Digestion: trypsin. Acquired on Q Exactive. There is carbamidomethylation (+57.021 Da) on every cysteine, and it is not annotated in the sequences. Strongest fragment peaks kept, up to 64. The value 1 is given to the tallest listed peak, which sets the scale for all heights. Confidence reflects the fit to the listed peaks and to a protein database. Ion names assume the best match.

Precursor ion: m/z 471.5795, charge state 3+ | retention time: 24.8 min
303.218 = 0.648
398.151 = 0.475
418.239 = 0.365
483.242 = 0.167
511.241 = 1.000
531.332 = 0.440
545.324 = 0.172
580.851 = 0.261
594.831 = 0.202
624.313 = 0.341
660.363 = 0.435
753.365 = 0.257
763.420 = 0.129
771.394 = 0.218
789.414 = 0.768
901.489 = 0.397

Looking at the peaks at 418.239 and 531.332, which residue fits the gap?
Difference 113.093, in line with leucine or isoleucine (L/I) (residue mass 113.084).

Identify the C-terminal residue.
The residue is arginine (R).

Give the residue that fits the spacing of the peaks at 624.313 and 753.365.
Observed 129.052, residue mass 129.043, matched to glutamate (E).

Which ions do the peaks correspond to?
| m/z | ion |
|---|---|
| 511.24 | b4 |
| 789.41 | y6 |
| 303.22 | y2 |
| 398.15 | b3 |
| 531.33 | y4 |
| 660.36 | y5 |
| 418.24 | y3 |
| 624.31 | b5 |
| 753.37 | b6 |
| 771.39 | y6-18 |
| 483.24 | a4 |

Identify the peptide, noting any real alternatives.
HMEIIEEIDKR (prob. 0.99)

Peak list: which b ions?
b3, b4, b5 and b6.